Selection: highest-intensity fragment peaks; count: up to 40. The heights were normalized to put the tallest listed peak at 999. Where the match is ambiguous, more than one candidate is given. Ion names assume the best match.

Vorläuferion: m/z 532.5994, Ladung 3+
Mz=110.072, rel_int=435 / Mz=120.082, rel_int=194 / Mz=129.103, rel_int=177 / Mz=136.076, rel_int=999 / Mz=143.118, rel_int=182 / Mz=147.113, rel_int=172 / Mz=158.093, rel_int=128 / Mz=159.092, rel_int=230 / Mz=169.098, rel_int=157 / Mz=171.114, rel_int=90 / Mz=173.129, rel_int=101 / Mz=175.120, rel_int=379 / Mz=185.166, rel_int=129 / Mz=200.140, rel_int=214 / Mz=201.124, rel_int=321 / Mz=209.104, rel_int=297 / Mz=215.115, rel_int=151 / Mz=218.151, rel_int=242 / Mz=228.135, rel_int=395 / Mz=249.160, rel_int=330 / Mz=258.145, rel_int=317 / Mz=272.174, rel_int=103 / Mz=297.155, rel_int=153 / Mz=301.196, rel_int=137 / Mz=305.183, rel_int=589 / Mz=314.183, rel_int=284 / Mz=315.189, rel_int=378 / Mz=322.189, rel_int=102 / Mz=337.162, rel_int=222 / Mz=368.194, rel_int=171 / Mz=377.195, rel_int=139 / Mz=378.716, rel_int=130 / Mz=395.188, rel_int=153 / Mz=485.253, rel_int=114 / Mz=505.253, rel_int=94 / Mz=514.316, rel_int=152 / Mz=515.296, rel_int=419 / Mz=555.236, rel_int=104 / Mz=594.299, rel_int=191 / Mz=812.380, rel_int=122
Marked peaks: 110.072 is Imm-H; 136.076 is Imm-Y; 159.092 is Imm-W; 249.160 is a2; 258.145 is y3; 322.189 is int. LAH; 337.162 is int. AQH; 377.195 is y4-H2O; 485.253 is b4; 594.299 is y6; 812.380 is y8
Possible sequences:
  YLAHWLSMAQHPAA (confidence 75%)
Precursor neutral mass: 1594.776 Da

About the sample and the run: This sample is of Homo sapiens origin. Digestion of the proteins employed trypsin. Acquisition details: instrument Q Exactive, fragmentation HCD.